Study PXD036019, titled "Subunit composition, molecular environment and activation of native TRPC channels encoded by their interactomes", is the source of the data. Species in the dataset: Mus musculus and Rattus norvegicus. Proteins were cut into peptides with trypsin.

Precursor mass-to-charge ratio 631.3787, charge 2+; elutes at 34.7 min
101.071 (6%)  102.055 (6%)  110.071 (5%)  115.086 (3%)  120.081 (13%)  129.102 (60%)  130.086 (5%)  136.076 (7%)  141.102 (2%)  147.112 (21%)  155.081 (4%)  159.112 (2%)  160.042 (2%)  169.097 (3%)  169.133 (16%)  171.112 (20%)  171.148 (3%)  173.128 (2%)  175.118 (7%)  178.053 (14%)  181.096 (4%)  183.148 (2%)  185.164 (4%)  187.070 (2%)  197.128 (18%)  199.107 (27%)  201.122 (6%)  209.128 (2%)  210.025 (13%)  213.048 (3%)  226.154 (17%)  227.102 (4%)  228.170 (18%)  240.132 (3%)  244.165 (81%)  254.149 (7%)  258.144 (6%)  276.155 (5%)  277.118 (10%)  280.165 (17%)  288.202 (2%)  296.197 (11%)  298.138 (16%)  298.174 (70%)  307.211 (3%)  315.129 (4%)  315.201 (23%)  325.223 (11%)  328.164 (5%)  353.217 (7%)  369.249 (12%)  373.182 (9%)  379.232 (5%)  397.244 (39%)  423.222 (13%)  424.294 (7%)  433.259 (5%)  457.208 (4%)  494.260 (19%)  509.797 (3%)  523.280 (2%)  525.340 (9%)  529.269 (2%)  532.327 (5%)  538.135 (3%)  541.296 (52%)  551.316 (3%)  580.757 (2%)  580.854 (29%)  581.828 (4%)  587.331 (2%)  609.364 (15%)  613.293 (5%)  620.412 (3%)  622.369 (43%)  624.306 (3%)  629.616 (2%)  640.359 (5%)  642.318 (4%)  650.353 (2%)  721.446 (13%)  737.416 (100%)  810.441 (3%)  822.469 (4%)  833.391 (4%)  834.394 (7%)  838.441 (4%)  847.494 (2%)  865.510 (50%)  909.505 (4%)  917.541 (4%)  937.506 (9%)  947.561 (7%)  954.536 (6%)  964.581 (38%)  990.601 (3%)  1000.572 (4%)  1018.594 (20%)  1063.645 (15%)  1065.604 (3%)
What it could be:
1. TPVVKPVPEAPK (99%)
Chemical formula: C59H100N14O16
Precursor error: -1.1 ppm
Bond coverage: 10 of 11
Fragment matches: 147.112 = y1 +K; 244.165 = y2 +P; 315.201 = y3 +A; 541.296 = y5 +PE; 640.359 = y6 +V; 737.416 = y7 +P; 865.510 = y8 +K; 433.259 = y8^2; 964.581 = y9 +V; 1063.645 = y10 +V; 532.327 = y10^2; 580.854 = y11^2 +P; 199.107 = b2 +TP; 298.174 = b3 +V; 397.244 = b4 +V; 525.340 = b5 +K; 947.561 = b9; 1018.594 = b10 +A; 509.797 = b10^2; 129.102 = y1-18; 130.086 = y1-17; 226.154 = y2-18; 523.280 = y5-18; 847.494 = y8-18; 181.096 = b2-18; 280.165 = b3-18; 379.232 = b4-18; 1000.572 = b10-18; 171.112 = a2; 369.249 = a4; 990.601 = a10; 141.102 = internal AP-28; 169.097 = internal AP; 169.133 = internal PV-28; 197.128 = internal PV; 227.102 = internal PE; 228.170 = internal VK; 296.197 = internal PVV; 298.138 = internal PEA; 325.223 = internal VKP; 423.222 = internal PVPE; 424.294 = internal PVVK; 494.260 = internal PVPEA; 620.412 = internal PVVKPV; 102.055 = immonium E